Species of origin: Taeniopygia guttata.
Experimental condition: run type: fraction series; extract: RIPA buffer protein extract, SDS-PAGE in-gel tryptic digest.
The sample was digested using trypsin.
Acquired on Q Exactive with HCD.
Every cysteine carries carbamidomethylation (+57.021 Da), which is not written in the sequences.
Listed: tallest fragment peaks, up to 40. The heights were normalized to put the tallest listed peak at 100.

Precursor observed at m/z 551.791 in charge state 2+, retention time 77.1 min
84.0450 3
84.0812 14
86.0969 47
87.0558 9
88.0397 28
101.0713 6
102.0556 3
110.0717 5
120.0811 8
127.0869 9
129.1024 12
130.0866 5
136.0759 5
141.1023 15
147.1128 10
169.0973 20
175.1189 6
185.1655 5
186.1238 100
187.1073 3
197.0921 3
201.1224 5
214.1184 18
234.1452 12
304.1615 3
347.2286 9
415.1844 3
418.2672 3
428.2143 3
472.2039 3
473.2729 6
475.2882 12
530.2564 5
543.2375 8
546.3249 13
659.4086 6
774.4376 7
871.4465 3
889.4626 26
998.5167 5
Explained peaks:
147.11 → y1
234.15 → y2
347.23 → y3
418.27 → y4
475.29 → y5
546.32 → y6
659.41 → y7
774.44 → y8
889.46 → y9
214.12 → b2
129.10 → y1-H2O
130.09 → y1-NH3
871.45 → y9-H2O
197.09 → b2-NH3
87.06 → a1
186.12 → a2
201.12 → internal-LS
415.18 → internal-DDLA
84.08 → imm. K-NH3
86.10 → imm. L/I
88.04 → imm. D
Call: NVDDLAGALSK
Match confidence: almost certain, 99%
Intensity explained: 74%
Bonds covered: 9 of 10
Neutral mass: 1101.567 Da
Order not fixed by the main ion series: N1-V2